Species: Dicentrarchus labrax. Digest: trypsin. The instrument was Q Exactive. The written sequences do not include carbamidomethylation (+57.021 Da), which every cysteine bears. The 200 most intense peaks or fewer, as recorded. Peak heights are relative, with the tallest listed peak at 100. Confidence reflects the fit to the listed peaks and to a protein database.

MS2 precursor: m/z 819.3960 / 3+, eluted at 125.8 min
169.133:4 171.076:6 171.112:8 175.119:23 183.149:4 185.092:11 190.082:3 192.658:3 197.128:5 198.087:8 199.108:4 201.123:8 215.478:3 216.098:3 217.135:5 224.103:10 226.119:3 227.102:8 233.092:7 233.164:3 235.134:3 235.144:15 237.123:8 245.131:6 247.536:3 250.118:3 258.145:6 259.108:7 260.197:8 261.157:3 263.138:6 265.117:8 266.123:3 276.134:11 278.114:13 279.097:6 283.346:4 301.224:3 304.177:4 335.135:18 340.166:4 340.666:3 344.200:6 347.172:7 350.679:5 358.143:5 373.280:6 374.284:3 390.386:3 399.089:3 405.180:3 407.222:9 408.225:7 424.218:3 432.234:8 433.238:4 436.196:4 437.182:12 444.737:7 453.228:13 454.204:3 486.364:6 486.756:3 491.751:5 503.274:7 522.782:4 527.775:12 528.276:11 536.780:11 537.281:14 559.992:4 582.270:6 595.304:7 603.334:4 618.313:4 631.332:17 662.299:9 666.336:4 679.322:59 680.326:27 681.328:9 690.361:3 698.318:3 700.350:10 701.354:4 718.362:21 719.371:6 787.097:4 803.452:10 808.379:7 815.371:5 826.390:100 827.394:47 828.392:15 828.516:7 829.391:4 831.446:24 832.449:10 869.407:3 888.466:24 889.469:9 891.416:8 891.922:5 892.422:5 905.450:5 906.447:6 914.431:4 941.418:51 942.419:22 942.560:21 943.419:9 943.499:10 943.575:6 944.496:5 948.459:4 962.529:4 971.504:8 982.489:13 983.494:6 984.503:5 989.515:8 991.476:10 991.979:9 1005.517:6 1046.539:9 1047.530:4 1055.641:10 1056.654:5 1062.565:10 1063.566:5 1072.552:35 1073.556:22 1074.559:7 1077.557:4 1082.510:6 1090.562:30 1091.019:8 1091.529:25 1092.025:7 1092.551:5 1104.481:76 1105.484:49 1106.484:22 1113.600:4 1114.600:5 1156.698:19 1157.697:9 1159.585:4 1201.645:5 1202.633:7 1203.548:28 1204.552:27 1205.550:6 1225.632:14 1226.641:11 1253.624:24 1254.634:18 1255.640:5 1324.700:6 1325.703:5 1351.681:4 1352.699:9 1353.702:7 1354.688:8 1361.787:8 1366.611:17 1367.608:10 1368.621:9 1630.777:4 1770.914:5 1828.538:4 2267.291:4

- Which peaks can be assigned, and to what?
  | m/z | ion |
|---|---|
| 175.119 | y1 +R |
| 453.228 | y3 +MF |
| 582.270 | y4 +E |
| 679.322 | y5 +P |
| 340.166 | y5^2 |
| 826.390 | y6 +F |
| 941.418 | y7 +D |
| 1104.481 | y8 +Y |
| 1203.548 | y9 +V |
| 1366.611 | y10 +Y |
| 304.177 | b2 +RF |
| 432.234 | b3 +Q |
| 503.274 | b4 +A |
| 631.332 | b5 +Q |
| 718.362 | b6 +S |
| 831.446 | b7 +L |
| 888.466 | b8 +G |
| 444.737 | b8^2 |
| 989.515 | b9 +T |
| 1090.562 | b10 +T |
| 1253.624 | b11 +Y |
| 1352.699 | b12 +V |
| 1630.777 | b14 +YD |
| 436.196 | y3-NH3 |
| 662.299 | y5-NH3 |
| 808.379 | y6-H2O |
| 700.350 | b6-H2O |
| 350.679 | b6-H2O^2 |
| 407.222 | b7-H2O^2 |
| 971.504 | b9-H2O |
| 1072.552 | b10-H2O |
| 536.780 | b10-H2O^2 |
| 618.313 | b11-H2O^2 |
| 603.334 | a5 |
| 803.452 | a7 |
| 1062.565 | a10 |
| 1225.632 | a11 |
| 1324.700 | a12 |
| 171.112 | LG internal |
| 198.087 | QS-H2O internal |
| 199.108 | PE-CO internal |
| 201.123 | SL internal |
| 216.098 | QS internal |
| 227.102 | PE internal |
| 235.144 | YV-CO internal |
| 237.123 | TY-CO internal |
| 258.145 | SLG internal |
| 263.138 | YV internal |
| 265.117 | TY internal |
| 276.134 | FQ internal |
| 279.097 | YD internal |
| 347.172 | FQA internal |
| 358.143 | PEM internal |
| 266.123 | TY internal isotope |
| 340.666 | y5^2 isotope |
| 433.238 | b3 isotope |
| 537.281 | b10-H2O^2 isotope |
| 680.326 | y5 isotope |
| 681.328 | y5 2nd isotope |
| 701.354 | b6-H2O isotope |
| 719.371 | b6 isotope |
| 827.394 | y6 isotope |
| 828.392 | y6 2nd isotope |
| 829.391 | y6 3rd isotope |
| 832.449 | b7 isotope |
| 889.469 | b8 isotope |
| 942.419 | y7 isotope |
| 943.419 | y7 2nd isotope |
| 1063.566 | a10 isotope |
| 1073.556 | b10-H2O isotope |
| 1074.559 | b10-H2O 2nd isotope |
| 1105.484 | y8 isotope |
| 1106.484 | y8 2nd isotope |
| 1204.552 | y9 isotope |
| 1205.550 | y9 2nd isotope |
| 1226.641 | a11 isotope |
| 1254.634 | b11 isotope |
| 1255.640 | b11 2nd isotope |
| 1325.703 | a12 isotope |
| 1353.702 | b12 isotope |
| 1367.608 | y10 isotope |
| 1368.621 | y10 2nd isotope |

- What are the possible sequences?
  1. RFQAQSLGTTYVYDFPEMFR	confident
Likely co-fragmented peptide: YNGFTINNDILLIK, 2+, precursor 819.45. Ions: y2 260.197, b2 278.114, b3 335.135, y3 373.280, y4 486.364, y7 828.516, y8 942.560, y9 1055.641, y10 1156.698